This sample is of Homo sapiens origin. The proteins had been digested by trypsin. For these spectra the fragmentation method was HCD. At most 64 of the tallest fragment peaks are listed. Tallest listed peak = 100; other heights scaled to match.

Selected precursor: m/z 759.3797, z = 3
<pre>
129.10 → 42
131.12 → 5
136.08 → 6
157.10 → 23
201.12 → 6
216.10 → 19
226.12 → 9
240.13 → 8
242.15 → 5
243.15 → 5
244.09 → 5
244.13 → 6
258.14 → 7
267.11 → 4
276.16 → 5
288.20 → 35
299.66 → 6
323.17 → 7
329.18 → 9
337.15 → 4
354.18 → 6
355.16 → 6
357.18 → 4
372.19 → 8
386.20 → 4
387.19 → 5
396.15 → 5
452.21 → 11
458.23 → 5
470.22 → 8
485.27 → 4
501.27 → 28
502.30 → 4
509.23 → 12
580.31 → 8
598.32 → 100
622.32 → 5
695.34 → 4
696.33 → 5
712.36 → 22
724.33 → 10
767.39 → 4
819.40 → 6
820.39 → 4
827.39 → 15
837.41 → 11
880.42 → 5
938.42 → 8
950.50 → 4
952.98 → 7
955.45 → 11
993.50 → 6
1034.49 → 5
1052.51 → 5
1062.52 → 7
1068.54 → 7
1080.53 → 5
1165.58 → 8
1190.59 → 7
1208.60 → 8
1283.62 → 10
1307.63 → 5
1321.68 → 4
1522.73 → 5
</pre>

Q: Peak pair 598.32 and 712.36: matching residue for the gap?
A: Observed difference: 114.04. Matching residue: asparagine (N). Residue mass: 114.04.

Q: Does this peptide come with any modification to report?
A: Yes, the peptide carries carbamylation on the N-terminus.

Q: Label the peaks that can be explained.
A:
y(5): 598.32
a(1): 129.10
y(4): 501.27
b(1): 157.10
y(6): 712.36
int. SQ: 216.10
y(7): 827.39
int. LEEH: 509.23
int. PPQE: 452.21
y(8): 955.45
y(11): 1283.62
b(2)-H2O: 226.12
int. SQL: 329.18
b(10): 1208.60
y(5)-H2O: 580.31
b(3): 372.19
y(8)-NH3: 938.42
y(2)-H2O: 258.14
int. PPQ: 323.17
y(16)++: 952.98
b(10)-H2O: 1190.59
b(9)-H2O: 1062.52
y(9): 1068.54
b(2): 244.13
b(8): 993.50
b(3)-H2O: 354.18
int. LS: 201.12
b(3)-NH3: 355.16
y(5)++: 299.66
int. EEH: 396.15
y(3)-NH3: 387.19
b(7): 880.42
b(9): 1080.53
int. QD: 244.09
y(2): 276.16
int. QL: 242.15
int. SQLE: 458.23
int. LQD: 357.18
y(3)-H2O: 386.20
y(6)-NH3: 695.34
b(4): 485.27
y(13)++: 767.39
b(11): 1321.68
int. EH: 267.11

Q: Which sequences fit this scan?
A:
#1 [+43.0058]-LSQLEEHLSQLQDNPPQEK (confidence 0.99)

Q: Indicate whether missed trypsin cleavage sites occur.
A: No.

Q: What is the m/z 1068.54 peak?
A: m/z 1068.54 is due to y(9), that is, the last 9 residues (LQDNPPQEK), charge 1+.